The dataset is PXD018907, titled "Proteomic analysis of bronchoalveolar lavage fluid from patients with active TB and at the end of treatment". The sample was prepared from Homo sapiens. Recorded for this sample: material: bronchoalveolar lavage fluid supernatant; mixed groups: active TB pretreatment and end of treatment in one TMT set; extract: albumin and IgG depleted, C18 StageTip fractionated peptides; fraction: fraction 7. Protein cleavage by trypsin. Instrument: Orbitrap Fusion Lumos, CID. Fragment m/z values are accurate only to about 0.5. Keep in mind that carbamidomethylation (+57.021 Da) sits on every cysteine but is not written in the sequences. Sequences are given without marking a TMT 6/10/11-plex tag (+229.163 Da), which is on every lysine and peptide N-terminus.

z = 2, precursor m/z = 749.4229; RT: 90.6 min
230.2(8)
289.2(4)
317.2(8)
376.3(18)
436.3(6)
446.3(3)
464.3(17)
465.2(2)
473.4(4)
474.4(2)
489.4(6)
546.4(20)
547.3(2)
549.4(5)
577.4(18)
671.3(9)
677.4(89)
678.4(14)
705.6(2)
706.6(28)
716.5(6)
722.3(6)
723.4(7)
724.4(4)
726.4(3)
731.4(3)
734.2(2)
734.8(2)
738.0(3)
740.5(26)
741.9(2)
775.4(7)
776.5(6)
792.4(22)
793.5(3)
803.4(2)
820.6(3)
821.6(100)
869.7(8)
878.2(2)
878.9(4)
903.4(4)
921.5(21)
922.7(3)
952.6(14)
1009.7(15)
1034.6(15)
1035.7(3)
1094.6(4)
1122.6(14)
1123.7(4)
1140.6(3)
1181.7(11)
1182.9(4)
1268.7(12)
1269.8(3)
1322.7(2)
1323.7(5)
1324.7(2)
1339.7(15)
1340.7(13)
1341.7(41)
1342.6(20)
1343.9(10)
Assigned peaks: 376.3 y1 +K, 489.4 y2 +L, 546.4 y3 +G, 677.4 y4 +M, 792.4 y5 +D, 921.5 y6 +E, 1034.6 y7 +L, 1181.7 y8 +F, 317.2 b1 +S, 464.3 b2 +F, 577.4 b3 +L, 821.6 b5 +ED, 952.6 b6 +M, 1122.6 b8 +GL, 775.4 y5-NH3, 903.4 y6-H2O, 446.3 b2-H2O, 803.4 b5-H2O, 289.2 a1, 436.3 a2, 549.4 a3, 1094.6 a8, 740.5 precursor-H2O 2+, 465.2 b2 iso1, 547.3 y3 iso1, 678.4 y4 iso1, 922.7 y6 iso1, 1035.7 y7 iso1, 1123.7 b8 iso1, 1182.9 y8 iso1
Best candidate: SFLEDMGLK
Certainty: 0.99
Elemental formula: C62[13C]8H114N12[15N]2O19S
Precursor mass error: -0.1 ppm
Intensity explained: 64%
Protein match: Alpha-2-macroglobulin (A2M, P01023)
Peptide ends: one end was not made by the enzyme
Order taken from the database: none